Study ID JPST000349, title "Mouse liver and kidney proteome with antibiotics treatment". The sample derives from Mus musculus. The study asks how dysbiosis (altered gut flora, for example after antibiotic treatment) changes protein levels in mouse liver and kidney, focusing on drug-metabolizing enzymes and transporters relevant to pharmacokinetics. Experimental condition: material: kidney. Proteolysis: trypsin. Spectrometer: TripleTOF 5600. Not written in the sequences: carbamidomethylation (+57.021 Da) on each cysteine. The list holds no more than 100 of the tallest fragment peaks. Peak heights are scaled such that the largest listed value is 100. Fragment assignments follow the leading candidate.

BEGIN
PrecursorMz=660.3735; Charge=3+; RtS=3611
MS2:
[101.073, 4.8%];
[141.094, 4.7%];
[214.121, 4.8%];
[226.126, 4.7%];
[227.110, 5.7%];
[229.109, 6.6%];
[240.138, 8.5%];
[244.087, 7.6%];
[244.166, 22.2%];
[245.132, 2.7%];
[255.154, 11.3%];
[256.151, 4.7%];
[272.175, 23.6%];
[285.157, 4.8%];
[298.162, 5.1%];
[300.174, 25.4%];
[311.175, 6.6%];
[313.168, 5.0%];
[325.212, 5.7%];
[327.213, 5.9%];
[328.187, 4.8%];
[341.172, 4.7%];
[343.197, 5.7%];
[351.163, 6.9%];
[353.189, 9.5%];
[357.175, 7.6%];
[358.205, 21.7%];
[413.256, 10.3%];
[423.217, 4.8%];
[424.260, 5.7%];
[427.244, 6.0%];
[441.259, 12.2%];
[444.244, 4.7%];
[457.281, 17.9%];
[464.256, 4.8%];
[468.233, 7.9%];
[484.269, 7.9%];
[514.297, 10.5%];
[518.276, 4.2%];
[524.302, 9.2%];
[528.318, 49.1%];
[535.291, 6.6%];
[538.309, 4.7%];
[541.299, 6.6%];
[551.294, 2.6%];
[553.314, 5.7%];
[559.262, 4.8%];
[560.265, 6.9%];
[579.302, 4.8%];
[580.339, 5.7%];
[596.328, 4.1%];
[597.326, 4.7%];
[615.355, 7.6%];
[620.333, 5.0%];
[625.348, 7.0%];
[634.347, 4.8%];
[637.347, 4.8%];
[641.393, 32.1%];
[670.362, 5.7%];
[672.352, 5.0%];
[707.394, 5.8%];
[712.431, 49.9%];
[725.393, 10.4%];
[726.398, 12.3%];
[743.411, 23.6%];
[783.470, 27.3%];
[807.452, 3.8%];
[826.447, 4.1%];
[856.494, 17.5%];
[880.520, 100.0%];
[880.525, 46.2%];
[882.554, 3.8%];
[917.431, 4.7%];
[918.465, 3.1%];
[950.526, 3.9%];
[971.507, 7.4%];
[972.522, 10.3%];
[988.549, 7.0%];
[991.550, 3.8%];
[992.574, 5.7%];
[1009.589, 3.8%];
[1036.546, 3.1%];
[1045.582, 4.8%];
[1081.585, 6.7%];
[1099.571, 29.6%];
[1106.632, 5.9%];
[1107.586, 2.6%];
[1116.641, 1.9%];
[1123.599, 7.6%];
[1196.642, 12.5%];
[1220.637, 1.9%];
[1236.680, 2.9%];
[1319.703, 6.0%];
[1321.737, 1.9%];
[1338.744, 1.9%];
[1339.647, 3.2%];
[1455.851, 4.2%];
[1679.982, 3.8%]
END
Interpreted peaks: [(244.17, "y2 +PK"), (358.21, "y3 +N"), (457.28, "y4 +V"), (528.32, "y5 +A"), (641.39, "y6 +I"), (712.43, "y7 +A"), (783.47, "y8 +A"), (880.53, "y9 +P"), (1123.60, "y11 +DQ"), (1236.68, "y12 +L"), (300.17, "b2 +WL"), (413.26, "b3 +I"), (514.30, "b4 +T"), (615.36, "b5 +T"), (743.41, "b6 +Q"), (856.49, "b7 +L"), (971.51, "b8 +D"), (1099.57, "b9 +Q"), (1196.64, "b10 +P"), (256.15, "y5-17^2"), (991.55, "y10-17"), (553.31, "y11-18^2"), (725.39, "b6-18"), (1081.59, "b9-18"), (272.18, "a2"), (214.12, "internal-VN"), (285.16, "internal-AVN"), (343.20, "internal-TQL"), (357.18, "internal-QLD"), (444.24, "internal-ITTQ")]
Potential peptides:
* WLITTQLDQPAAIAVNPK [very strong]
PTMs: none
Formula: C91H147N23O26
Monoisotopic mass: 1978.0888 Da
Protein match: Low-density lipoprotein receptor-related protein 2 (Lrp2, A2ARV4)
Protein positions: 4180-4197
Taxon: Mus musculus
Residues whose order the peaks leave open: W1-L2, P17-K18